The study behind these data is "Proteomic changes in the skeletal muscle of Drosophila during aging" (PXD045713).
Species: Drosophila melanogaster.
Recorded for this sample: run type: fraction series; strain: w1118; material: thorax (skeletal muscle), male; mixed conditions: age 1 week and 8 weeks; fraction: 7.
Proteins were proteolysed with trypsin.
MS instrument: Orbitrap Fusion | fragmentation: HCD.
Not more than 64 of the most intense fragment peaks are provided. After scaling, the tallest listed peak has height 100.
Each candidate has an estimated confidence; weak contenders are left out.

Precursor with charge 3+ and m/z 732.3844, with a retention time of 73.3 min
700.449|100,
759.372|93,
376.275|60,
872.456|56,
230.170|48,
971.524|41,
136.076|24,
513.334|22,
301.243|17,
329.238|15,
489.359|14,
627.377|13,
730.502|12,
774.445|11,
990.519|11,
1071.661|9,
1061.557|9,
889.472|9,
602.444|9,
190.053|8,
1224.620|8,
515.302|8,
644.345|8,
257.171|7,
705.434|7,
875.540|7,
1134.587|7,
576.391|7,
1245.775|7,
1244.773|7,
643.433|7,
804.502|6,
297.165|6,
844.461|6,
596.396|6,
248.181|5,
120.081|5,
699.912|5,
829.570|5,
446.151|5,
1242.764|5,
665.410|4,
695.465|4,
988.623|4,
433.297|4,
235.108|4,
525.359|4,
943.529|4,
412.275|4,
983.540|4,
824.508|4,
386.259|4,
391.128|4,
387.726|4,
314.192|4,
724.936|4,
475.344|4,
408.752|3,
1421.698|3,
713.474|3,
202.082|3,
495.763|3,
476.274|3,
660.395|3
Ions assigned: y1 = 376.275; y2 = 513.334; y2^2 = 257.171; y3 = 627.377; y3^2 = 314.192; y4 = 774.445; y4^2 = 387.726; y5 = 889.472; y6 = 990.519; y6^2 = 495.763; y7 = 1061.557; y8 = 1224.620; b1 = 329.238; b2 = 386.259; b3 = 515.302; b4 = 644.345; b5 = 759.372; b6 = 872.456; b7 = 971.524; b8 = 1134.587; b11 = 1421.698; a1 = 301.243; a6 = 844.461; a7 = 943.529; int. YA = 235.108; immonium F = 120.081; immonium Y = 136.076; tag ion = 230.170
Likeliest peptide: [TMT6plex]-VGEEDIVYATDFNHK[TMT6plex], 99%
Mods: a TMT 6/10/11-plex tag on the N-terminus and a TMT 6/10/11-plex tag on K15; Monoisotopic mass: 2194.1312 Da; Precursor error: +0.1 ppm; Bond coverage: 14 of 14; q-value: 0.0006; Measured neutral mass: 2194.131 Da